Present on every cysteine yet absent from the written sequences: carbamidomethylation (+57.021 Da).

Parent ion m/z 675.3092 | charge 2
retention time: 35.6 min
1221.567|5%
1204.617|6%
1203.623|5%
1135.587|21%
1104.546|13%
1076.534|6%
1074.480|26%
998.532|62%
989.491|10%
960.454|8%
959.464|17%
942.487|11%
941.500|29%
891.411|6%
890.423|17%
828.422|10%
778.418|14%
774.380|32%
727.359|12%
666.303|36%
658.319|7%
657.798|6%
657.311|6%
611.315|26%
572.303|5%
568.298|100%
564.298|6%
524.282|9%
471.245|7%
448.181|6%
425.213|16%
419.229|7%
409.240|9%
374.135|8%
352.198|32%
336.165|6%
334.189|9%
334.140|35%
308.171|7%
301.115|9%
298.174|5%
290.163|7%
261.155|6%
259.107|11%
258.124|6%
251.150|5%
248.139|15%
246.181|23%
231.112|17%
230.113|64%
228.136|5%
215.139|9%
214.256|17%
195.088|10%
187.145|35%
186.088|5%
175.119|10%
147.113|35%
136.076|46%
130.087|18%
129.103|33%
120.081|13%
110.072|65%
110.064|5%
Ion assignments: {"120.081": "immonium F", "136.076": "immonium Y", "175.119": "y1", "248.139": "a2", "258.124": "b2-H2O", "259.107": "b2-NH3", "301.115": "DGQ internal", "374.135": "b3-NH3", "425.213": "y3", "448.181": "b4", "524.282": "y4", "611.315": "y5", "666.303": "precursor-H2O++", "774.380": "y6", "959.464": "y8", "1074.480": "y9", "1221.567": "y10"}
Proposed peptides:
* QFDGQYSVSYR | 99%
Intensity explained: 26%
Bonds covered: 9 of 10
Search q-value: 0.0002

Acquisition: The material is from Danio rerio. Conditions of this sample: material: gastrointestinal tract. Digestion was done with trypsin. Instrument: Q Exactive HF (fragmentation by HCD).